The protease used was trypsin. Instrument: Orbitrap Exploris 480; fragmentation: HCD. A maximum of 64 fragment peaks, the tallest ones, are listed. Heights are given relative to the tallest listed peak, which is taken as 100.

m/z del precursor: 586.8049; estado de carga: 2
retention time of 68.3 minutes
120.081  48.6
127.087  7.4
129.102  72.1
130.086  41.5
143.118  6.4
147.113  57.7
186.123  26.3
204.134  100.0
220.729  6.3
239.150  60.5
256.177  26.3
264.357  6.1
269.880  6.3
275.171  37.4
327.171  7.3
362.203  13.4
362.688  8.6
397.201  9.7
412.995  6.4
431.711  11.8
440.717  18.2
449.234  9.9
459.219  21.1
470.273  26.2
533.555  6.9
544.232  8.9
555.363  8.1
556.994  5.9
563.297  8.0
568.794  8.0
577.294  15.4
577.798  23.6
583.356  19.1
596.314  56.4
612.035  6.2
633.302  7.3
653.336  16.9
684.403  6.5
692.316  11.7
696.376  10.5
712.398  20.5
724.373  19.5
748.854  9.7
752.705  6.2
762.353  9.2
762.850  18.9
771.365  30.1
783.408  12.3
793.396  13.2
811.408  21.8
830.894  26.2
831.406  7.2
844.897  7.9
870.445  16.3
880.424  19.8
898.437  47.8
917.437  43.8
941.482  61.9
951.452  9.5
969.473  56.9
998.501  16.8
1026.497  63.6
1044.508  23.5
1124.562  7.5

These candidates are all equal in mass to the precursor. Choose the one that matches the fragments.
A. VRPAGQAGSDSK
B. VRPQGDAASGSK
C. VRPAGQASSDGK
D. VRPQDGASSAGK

Choice D, VRPQDGASSAGK. Match counts for b and y ions: 6 for A, 11 for B, 8 for C and 19 for D.

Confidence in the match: firm, 99%
Identified fragments: 129.10 (y1-18) | 130.09 (y1-17) | 147.11 (y1) | 186.12 (y2-18) | 204.13 (y2) | 239.15 (b2-17) | 256.18 (b2) | 275.17 (y3) | 327.17 (b6(2+)) | 362.20 (y4) | 362.69 (b7(2+)) | 397.20 (b8-18(2+)) | 440.72 (b9-18(2+)) | 449.23 (y5) | 459.22 (y10(2+)) | 577.29 (y7) | 577.80 (p-18(2+)) | 596.31 (b5) | 653.34 (b6) | 692.32 (y8) | 696.38 (a7) | 724.37 (b7) | 783.41 (a8) | 793.40 (b8-18) | 811.41 (b8) | 870.45 (a9) | 880.42 (b9-18) | 898.44 (b9) | 917.44 (y10) | 941.48 (a10) | 969.47 (b10) | 998.50 (a11) | 1026.50 (b11)